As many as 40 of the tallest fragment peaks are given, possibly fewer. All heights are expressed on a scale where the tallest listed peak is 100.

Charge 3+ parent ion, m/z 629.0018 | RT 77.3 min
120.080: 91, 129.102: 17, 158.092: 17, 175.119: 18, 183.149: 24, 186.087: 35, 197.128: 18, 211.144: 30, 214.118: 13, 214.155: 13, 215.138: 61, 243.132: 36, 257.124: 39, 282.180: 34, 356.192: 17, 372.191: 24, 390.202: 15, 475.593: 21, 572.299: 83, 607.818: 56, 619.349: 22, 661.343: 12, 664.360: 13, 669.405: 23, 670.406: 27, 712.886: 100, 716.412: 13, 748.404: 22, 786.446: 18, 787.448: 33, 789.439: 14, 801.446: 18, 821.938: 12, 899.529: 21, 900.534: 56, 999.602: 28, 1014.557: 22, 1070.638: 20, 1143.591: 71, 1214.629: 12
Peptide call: ELFAPLAPAADKGNAIMR, 99%
Monoisotopic mass: 1883.9928 Da; Error: -4.9 ppm; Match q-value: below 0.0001; Order taken from the database: E1-L2, P8-D11, G13-M17
Assigned peaks:
- 712.886: y14²⁺
- 120.080: imm. F
- 572.299: y11²⁺
- 1143.591: y11
- 215.138: a2
- 607.818: y12²⁺
- 243.132: b2
- 282.180: internal-APL
- 211.144: internal-PL
- 183.149: internal-PL-CO
- 372.191: b3-H2O
- 748.404: y15²⁺
- 175.119: y1
- 158.092: y1-NH3
- 390.202: b3
- 789.439: y7
- 664.360: y13²⁺
- 661.343: y6
- 821.938: y16²⁺
- 1214.629: y12
Probably co-isolated: NAAVLAQALIDR [z=2] - b2 186.087, b3 257.124, b4 356.192, y7 786.446, y8 899.529

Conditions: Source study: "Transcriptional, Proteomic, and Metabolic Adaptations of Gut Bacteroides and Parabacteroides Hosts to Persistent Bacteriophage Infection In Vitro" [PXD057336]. Digestion of the proteins employed trypsin. Run on Orbitrap Exploris 480, fragmented with HCD.